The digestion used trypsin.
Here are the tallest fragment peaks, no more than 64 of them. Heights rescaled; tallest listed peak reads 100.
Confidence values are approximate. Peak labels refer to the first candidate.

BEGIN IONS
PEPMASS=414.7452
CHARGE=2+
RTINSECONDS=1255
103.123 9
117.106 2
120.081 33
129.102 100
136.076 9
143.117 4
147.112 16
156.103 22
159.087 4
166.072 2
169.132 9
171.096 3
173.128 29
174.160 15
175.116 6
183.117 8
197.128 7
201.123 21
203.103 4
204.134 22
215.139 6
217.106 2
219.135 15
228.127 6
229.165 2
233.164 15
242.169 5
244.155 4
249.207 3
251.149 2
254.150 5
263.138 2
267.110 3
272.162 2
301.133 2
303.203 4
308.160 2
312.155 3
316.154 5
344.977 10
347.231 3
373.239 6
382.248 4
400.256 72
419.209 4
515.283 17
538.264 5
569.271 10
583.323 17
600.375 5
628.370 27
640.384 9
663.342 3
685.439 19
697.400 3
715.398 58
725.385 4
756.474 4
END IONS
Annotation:
147.112  y1 +K
204.134  y2 +G
303.203  y3 +V
400.256  y4 +P
515.283  y5 +D
628.370  y6 +L
715.398  y7 +S
201.123  b2 +LS
129.102  y1-H2O
382.248  y4-H2O
173.128  a2
254.150  internal PVG
312.155  internal DPV
Best hit: LSLDPVGK
Probability correct: 99%
Mods: none | Formula: C37H65N9O12 | Share of listed intensity explained: 54%